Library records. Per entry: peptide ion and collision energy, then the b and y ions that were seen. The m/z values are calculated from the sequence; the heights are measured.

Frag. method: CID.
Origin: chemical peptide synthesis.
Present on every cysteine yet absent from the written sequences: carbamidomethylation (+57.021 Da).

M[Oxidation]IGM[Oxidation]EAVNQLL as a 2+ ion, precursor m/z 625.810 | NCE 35
245.186 ... 17 <y2>
261.127 ... 7 <b2>
373.245 ... 7 <y3>
465.184 ... 7 <b4>
487.287 ... 62 <y4>
586.356 ... 21 <y5>
594.226 ... 28 <b5>
657.393 ... 10 <y6>
665.263 ... 21 <b6>
764.332 ... 100 <b7>
786.436 ... 7 <y7>
878.375 ... 14 <b8>
990.492 ... 21 <y9>
1006.433 ... 83 <b9>
1103.577 ... 7 <y10>
1119.517 ... 7 <b10>

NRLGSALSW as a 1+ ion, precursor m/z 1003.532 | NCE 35
384.235 ... 10 <b3>
405.213 ... 3 <y3>
441.257 ... 33 <b4>
476.250 ... 23 <y4>
528.289 ... 78 <b5>
563.282 ... 13 <y5>
599.326 ... 24 <b6>
620.304 ... 5 <y6>
712.410 ... 38 <b7>
733.388 ... 14 <y7>
799.442 ... 100 <b8>
889.489 ... 24 <y8>

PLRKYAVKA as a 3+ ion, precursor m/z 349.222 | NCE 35
184.126 ... 4 <b3++>
211.144 ... 5 <b2>
218.150 ... 12 <y2>
248.174 ... 33 <b4++>
276.163 ... 18 <y5++>
317.218 ... 14 <y3>
329.705 ... 47 <b5++>
340.211 ... 2 <y6++>
365.224 ... 16 <b6++>
367.245 ... 4 <b3>
388.255 ... 27 <y4>
414.758 ... 94 <b7++>
418.261 ... 29 <y7++>
474.803 ... 100 <y8++>
478.806 ... 79 <b8++>
495.340 ... 25 <b4>
551.319 ... 12 <y5>
658.404 ... 4 <b5>
729.441 ... 6 <b6>
828.509 ... 9 <b7>

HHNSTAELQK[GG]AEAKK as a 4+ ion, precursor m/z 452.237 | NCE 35
147.113 ... 2 <y1>
195.088 ... 5 <b3++>
216.766 ... 1 <b6+++>
238.604 ... 20 <b4++>
275.125 ... 24 <b2>
289.128 ... 10 <b5++>
324.646 ... 8 <b6++>
343.873 ... 4 <y8+++>
346.245 ... 6 <y3>
386.887 ... 1 <y9+++>
389.168 ... 16 <b3>
394.735 ... 7 <y6++>
410.566 ... 17 <y10+++>
420.874 ... 27 <b10+++>
444.553 ... 3 <b11+++>
445.709 ... 2 <b8++>
458.764 ... 8 <y7++>
473.260 ... 2 <y12+++>
475.287 ... 5 <y4>
476.200 ... 6 <b4>
487.567 ... 3 <b12+++>
509.739 ... 6 <b9++>
511.274 ... 2 <y13+++>
515.306 ... 36 <y8++>
546.325 ... 8 <y5>
556.960 ... 4 <y14+++>
579.828 ... 46 <y9++>
615.346 ... 100 <y10++>
630.808 ... 3 <b10++>
648.285 ... 3 <b6>
666.326 ... 34 <b11++>
709.386 ... 5 <y12++>
730.847 ... 1 <b12++>
766.366 ... 2 <b13++>
777.327 ... 4 <b7>
788.462 ... 2 <y6>

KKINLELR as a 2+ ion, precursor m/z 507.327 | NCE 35
175.119 ... 6 <y1>
242.666 ... 4 <b4++>
257.197 ... 5 <b2>
288.203 ... 41 <y2>
370.281 ... 4 <b3>
417.246 ... 7 <y3>
420.271 ... 1 <b7++>
443.279 ... 77 <y7++>
484.324 ... 4 <b4>
530.330 ... 7 <y4>
597.408 ... 3 <b5>
644.373 ... 29 <y5>
726.451 ... 22 <b6>
757.457 ... 100 <y6>
839.535 ... 3 <b7>
885.552 ... 25 <y7>

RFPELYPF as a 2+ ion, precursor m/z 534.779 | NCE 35
166.086 ... 2 <y1>
263.139 ... 86 <y2>
304.177 ... 1 <b2>
403.713 ... 1 <b6++>
426.202 ... 9 <y3>
452.240 ... 16 <b7++>
643.356 ... 10 <b5>
765.382 ... 1 <y6>
806.420 ... 100 <b6>
903.472 ... 3 <b7>

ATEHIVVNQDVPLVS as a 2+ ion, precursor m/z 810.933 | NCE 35
415.255 ... 38 <y4>
514.324 ... 2 <y5>
552.278 ... 2 <b5>
554.275 ... 1 <b10++>
603.809 ... 4 <b11++>
651.346 ... 9 <b6>
652.336 ... 7 <b12++>
708.878 ... 58 <b13++>
750.414 ... 22 <b7>
757.409 ... 3 <y7>
758.412 ... 100 <b14++>
864.457 ... 4 <b8>
871.452 ... 6 <y8>
970.520 ... 3 <y9>
992.516 ... 3 <b9>
1107.543 ... 4 <b10>
1206.611 ... 98 <b11>
1416.748 ... 2 <b13>